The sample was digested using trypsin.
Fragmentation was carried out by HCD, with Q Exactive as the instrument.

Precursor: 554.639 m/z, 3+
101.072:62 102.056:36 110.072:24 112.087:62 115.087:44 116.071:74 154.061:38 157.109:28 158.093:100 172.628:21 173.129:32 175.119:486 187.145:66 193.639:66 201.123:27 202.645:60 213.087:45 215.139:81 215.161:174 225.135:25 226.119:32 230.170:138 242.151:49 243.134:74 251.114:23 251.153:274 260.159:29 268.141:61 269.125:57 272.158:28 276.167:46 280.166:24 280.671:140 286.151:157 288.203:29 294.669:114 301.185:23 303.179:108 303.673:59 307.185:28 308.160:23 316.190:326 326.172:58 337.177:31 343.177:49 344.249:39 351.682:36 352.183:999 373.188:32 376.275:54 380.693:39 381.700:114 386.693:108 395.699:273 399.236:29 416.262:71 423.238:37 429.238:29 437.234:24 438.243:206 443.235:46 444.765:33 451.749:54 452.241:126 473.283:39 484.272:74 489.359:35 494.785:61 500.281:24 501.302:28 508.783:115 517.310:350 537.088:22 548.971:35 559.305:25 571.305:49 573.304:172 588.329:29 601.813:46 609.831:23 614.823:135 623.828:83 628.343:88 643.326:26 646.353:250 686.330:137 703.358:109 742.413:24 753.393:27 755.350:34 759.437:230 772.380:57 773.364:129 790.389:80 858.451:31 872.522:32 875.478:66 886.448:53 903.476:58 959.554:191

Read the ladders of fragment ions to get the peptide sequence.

From precursor m/z 554.639 and charge 3+, the neutral mass comes to 1660.895 Da.

Take water plus a proton (19.018) as the start and read the y series from the C-terminus:
y1 175.119: +156.101 = R
y2 303.179: +128.060 = Q
y3 416.262: +113.083 = L/I
y4 517.310: +101.048 = T
y5 646.353: +129.043 = E
y6 759.437: +113.084 = L/I
y7 872.522: +113.085 = L/I
y8 959.554: +87.032 = S
The whole peptide (MH+) lies 702.35 above the last y ion, matching a gap (residues unknown)

b ladder from the N-terminus, baseline proton = 1.007:
b2 501.302: +500.295 = maybe D + R, after taking off the terminal +229.16; order not shown
b3 588.329: +87.027 = S
b4 703.358: +115.029 = D
b5 790.389: +87.031 = S
b6 903.476: +113.087 = L/I

These steps get as far as {500.295}SDSLLETLQR, leaving the gaps open. Leu and Ile weigh the same, so both are written L.

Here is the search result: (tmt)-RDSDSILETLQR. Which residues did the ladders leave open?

- (tmt)-RD: calculated 500.291, observed 500.295
Whole peptide: calculated 1660.895 Da, measured 1660.895.

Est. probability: 99%
Assigned peaks: imm(Q) = 101.072; imm(E) = 102.056; imm(R-NH3) = 112.087; y1-H2O = 157.109; y1-NH3 = 158.093; internal-SI-CO = 173.129; y1 = 175.119; internal-TL-CO = 187.145; b1(2+) = 193.639; internal-SI = 201.123; internal-TL = 215.139; intact tag = 230.170; b2-H2O(2+) = 242.151; internal-LE = 243.134; b2(2+) = 251.153; y2-NH3 = 286.151; b3(2+) = 294.669; y2 = 303.179; b4-H2O(2+) = 343.177; b4(2+) = 352.183; b5-H2O(2+) = 386.693; b5(2+) = 395.699; y3-NH3 = 399.236; y3 = 416.262; internal-DSIL = 429.238; b6-H2O(2+) = 443.235; b6(2+) = 452.241; b2-NH3 = 484.272; y4-NH3 = 500.281; b2 = 501.302; b7(2+) = 508.783; y4 = 517.310; b3-NH3 = 571.305; b8(2+) = 573.304; b3 = 588.329; b9-H2O(2+) = 614.823; b9(2+) = 623.828; y5-H2O = 628.343; y5 = 646.353; b4-NH3 = 686.330; b4 = 703.358; y6-NH3 = 742.413; y6 = 759.437; b5-H2O = 772.380; b5-NH3 = 773.364; b5 = 790.389; y7 = 872.522; a6 = 875.478; b6-NH3 = 886.448; b6 = 903.476; y8 = 959.554